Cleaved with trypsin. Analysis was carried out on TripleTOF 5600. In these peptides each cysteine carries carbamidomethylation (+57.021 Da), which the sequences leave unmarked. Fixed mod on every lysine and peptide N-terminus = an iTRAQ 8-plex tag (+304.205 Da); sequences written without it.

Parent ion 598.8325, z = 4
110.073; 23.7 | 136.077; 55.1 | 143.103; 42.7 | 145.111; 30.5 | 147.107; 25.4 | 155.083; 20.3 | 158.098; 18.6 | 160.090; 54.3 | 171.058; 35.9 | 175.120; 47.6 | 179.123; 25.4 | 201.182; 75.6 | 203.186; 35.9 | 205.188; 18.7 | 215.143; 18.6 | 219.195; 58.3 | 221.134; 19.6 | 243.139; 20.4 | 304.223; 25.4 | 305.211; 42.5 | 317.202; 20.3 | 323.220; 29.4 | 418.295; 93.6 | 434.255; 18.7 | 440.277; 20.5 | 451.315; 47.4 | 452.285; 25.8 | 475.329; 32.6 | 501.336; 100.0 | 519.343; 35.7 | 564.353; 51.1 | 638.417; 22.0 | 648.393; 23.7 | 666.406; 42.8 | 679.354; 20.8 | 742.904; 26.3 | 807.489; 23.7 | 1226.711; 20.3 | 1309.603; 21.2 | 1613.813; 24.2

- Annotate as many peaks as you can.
  y1 +R	175.120
y4 +LYI	564.353
y7 +DKD	1226.711
y9++ +EE	742.904
y10 +E	1613.813
b1 +L	418.295
b2 +T	519.343
b3 +F	666.406
b2-H2O	501.336
b3-H2O	648.393
a3	638.417
imm(Y)	136.077
whole tag	305.211

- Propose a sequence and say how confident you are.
  LTFLEEEDKDLYIR
Assignment confidence: 99%